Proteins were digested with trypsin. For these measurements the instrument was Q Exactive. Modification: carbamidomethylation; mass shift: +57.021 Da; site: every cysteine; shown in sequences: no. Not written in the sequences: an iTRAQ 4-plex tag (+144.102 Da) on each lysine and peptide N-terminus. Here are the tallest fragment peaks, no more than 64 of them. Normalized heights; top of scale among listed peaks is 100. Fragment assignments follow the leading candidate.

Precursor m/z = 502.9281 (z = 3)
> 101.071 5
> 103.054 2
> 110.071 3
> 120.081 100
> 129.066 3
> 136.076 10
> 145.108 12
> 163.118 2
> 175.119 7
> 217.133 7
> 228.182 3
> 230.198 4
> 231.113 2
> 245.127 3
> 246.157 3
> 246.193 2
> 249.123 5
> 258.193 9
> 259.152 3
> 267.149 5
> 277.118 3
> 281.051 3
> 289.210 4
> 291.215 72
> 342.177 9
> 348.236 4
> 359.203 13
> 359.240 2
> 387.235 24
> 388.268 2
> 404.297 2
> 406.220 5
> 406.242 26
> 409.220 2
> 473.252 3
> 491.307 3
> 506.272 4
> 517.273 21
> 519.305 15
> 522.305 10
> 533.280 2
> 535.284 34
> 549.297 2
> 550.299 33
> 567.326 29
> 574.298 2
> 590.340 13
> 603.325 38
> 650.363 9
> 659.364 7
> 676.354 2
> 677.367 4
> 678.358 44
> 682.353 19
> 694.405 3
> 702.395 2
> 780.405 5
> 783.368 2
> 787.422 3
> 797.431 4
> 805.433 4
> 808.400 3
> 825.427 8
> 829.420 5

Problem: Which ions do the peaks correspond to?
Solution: 291.215: y1 +K, 406.242: y2 +D, 535.284: y3 +E, 682.353: y4 +F, 829.420: y5 +F, 258.193: b1 +I, 387.235: b2 +E, 550.299: b3 +Y, 678.358: b4 +Q, 825.427: b5 +F, 517.273: y3-18, 808.400: b5-17, 230.198: a1, 359.240: a2, 522.305: a3, 650.363: a4, 797.431: a5, 249.123: int FE-28, 277.118: int FE, 101.071: immonium Q, 120.081: immonium F, 136.076: immonium Y, 145.108: tag ion

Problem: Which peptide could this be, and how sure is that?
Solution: IEYQFFEDK, confident

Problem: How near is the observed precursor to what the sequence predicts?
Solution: The calculated value is m/z 502.9288, and the resulting error is -1.4 ppm.

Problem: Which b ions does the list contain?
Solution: b1, b2, b3, b4 and b5.

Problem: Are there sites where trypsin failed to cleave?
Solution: No site was missed.